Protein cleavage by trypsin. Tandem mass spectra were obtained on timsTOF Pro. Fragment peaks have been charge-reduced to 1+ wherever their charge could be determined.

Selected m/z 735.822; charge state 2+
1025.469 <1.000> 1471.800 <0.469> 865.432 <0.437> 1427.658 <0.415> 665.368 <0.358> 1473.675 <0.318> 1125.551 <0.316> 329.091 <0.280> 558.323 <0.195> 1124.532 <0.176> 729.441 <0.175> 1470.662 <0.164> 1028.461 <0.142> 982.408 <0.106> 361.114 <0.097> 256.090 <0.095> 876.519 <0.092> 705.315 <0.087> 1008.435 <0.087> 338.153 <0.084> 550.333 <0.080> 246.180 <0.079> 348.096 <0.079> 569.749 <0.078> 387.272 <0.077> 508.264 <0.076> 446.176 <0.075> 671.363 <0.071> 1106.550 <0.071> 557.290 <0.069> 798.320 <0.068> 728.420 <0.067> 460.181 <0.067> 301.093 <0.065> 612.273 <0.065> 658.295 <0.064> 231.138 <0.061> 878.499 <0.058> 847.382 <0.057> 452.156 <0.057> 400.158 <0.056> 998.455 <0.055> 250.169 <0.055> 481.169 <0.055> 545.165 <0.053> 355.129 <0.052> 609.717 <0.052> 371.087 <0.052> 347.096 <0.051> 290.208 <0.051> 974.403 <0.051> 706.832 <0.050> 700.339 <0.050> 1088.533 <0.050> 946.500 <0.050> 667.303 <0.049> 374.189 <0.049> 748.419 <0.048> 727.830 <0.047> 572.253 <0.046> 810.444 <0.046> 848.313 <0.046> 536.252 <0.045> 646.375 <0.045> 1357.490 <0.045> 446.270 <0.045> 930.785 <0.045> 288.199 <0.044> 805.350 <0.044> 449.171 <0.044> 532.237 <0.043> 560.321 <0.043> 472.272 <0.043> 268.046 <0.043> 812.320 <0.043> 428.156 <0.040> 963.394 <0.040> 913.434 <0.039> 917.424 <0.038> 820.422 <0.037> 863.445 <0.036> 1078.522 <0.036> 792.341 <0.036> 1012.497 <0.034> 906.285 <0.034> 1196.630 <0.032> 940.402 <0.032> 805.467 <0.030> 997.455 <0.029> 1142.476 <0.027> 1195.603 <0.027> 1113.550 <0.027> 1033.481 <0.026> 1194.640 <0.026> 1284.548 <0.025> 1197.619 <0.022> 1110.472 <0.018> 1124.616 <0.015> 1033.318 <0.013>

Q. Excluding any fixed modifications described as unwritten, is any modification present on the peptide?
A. Affirmative: carbamidomethylation on C3 and carbamidomethylation on C5.

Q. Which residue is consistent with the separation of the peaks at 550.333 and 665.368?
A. Here the gap is 115.035, a match for aspartate (D) with its residue mass of 115.027.

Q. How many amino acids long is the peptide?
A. 12 residues in total.

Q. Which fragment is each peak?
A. 288.199 -> y2, 387.272 -> y3, 550.333 -> y4, 665.368 -> y5, 865.432 -> y7, 1025.469 -> y8, 1124.532 -> y9, 1284.548 -> y10, 347.096 -> b3, 446.176 -> b4, 1008.435 -> y8-NH3, 1106.550 -> y9-H2O, 329.091 -> b3-H2O, 428.156 -> b4-H2O, 361.114 -> C(cam)EA internal, 460.181 -> VC(cam)EA internal

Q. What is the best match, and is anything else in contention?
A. {"EGC(cam)VC(cam)EADYVLR": "99%"}

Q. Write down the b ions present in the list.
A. b3 and b4.

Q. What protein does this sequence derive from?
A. Zonadhesin (Zan, O88799), residues 4301 to 4312; it is shared, with other genes numbering 1.

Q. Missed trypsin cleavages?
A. No site was missed.